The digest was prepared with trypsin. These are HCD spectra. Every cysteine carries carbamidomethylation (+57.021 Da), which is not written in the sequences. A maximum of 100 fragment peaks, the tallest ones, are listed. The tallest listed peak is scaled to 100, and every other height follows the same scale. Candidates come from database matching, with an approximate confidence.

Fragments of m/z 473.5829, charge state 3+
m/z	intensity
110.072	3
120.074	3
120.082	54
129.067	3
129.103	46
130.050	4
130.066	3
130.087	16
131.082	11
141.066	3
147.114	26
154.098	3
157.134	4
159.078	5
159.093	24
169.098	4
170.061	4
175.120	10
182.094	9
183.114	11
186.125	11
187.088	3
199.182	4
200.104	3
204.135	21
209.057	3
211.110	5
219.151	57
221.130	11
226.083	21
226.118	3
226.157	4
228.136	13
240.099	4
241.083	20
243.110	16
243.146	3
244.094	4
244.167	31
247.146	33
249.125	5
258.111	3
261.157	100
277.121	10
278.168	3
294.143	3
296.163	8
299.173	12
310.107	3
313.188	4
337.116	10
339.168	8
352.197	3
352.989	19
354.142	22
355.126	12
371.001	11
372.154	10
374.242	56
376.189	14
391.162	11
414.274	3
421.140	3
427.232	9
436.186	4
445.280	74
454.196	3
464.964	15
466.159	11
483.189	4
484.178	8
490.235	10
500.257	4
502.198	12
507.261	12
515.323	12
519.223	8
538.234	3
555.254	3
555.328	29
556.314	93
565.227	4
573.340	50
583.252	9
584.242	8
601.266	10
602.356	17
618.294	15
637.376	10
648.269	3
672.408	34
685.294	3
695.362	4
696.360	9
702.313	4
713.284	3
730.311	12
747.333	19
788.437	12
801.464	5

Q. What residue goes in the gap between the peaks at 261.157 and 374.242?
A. The observed gap, 113.085, agrees with the residue mass of leucine or isoleucine (L/I), 113.084.

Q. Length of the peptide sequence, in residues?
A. 13 residues.

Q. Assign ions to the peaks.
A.
* 147.114 = y1 +K
* 204.135 = y2 +G
* 261.157 = y3 +G
* 131.082 = y3++
* 374.242 = y4 +I
* 445.280 = y5 +A
* 573.340 = y6 +Q
* 672.408 = y7 +V
* 247.146 = b2 +VF
* 376.189 = b3 +E
* 490.235 = b4 +N
* 618.294 = b5 +Q
* 747.333 = b6 +E
* 129.103 = y1-H2O
* 130.087 = y1-NH3
* 186.125 = y2-H2O
* 243.146 = y3-H2O
* 556.314 = y6-NH3
* 601.266 = b5-NH3
* 730.311 = b6-NH3
* 219.151 = a2
* 200.104 = int QA
* 226.083 = int EN-H2O
* 228.136 = int VQ
* 240.099 = int QE-H2O
* 243.110 = int NQ
* 244.094 = int EN
* 249.125 = int FE-CO
* 258.111 = int QE
* 277.121 = int FE
* 299.173 = int VQA
* 313.188 = int QAI
* 354.142 = int ENQ-H2O
* 372.154 = int ENQ
* 391.162 = int FEN
* 519.223 = int FENQ
* 120.082 = imm. F

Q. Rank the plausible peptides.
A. VFENQEVQAIGGK - 99%

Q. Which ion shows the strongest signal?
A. The ion observed at m/z 261.157 is y3. It represents the last 3 residues (GGK), charge 1+.